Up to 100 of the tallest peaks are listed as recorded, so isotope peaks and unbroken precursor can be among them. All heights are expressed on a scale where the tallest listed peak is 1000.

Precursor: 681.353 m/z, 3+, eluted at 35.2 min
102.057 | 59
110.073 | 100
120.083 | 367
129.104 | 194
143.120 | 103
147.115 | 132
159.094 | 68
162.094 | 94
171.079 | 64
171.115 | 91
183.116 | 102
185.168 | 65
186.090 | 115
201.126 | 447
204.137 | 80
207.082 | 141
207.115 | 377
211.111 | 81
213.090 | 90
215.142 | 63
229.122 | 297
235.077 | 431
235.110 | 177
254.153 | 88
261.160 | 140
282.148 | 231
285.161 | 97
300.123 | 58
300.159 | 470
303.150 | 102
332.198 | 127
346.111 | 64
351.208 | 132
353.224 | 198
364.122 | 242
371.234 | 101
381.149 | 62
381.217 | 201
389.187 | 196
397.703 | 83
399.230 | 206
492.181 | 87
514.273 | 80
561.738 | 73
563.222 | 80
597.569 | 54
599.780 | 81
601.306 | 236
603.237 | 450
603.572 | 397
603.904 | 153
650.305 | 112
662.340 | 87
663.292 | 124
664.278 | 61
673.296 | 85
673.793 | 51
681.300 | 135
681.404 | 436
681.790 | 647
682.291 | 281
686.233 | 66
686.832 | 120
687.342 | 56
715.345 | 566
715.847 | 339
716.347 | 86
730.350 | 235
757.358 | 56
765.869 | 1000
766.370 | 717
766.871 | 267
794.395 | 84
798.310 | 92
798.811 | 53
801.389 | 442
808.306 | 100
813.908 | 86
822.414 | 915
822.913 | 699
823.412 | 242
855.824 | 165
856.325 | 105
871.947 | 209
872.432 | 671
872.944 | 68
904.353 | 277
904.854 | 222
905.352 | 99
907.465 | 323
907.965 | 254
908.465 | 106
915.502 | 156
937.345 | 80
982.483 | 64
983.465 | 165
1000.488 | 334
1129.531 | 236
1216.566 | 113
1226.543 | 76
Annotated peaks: a(1) at 102.057; y(1)-H2O at 129.104; y(1) at 147.115; int AGG at 186.090; a(2) at 201.126; y(2) at 204.137; b(2)-H2O at 211.111; b(2) at 229.122; y(3) at 261.160; b(3)-H2O at 282.148; b(3) at 300.159; y(4) at 332.198; a(4) at 371.234; b(4)-H2O at 381.217; y(8)++ at 389.187; b(4) at 399.230; y(6)-NH3 at 514.273; y(7) at 662.340; y(15)++ at 686.832; y(16)++ at 715.345; y(16)++ isotope at 715.847; y(16)++ 2nd isotope at 716.347; y(17)-NH3++ at 757.358; y(17)++ at 765.869; y(17)++ isotope at 766.370; y(17)++ 2nd isotope at 766.871; y(18)++ at 822.414; y(18)++ isotope at 822.913; y(18)++ 2nd isotope at 823.412; y(19)++ at 871.947; y(20)++ at 907.465; y(20)++ isotope at 907.965; y(20)++ 2nd isotope at 908.465
Likeliest peptide: EVAVITGGNGGGRPDMAQAGGK
Confidence: 99%
Close rivals: none close
PTMs: none | Formula: C83H140N28O30S | Matched intensity: 45% | Backbone bonds with an ion: 12 of 21
Probably co-isolated: M(ox)SEQAAESYGFK [z=2] - b(2) at 235.077; y(3) at 351.208; b(3) at 364.122; b(4) at 492.181; b(5) at 563.222; y(5) at 601.306; y(6) at 730.350; y(7) at 801.389; y(8) at 872.432; y(9) at 1000.488; y(10) at 1129.531; y(11) at 1216.566

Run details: Sample details: material: bacterial cells; medium: meat simulation medium; time: exponential growth phase. The proteins were cleaved with trypsin. Acquired on Q Exactive HF-X with HCD.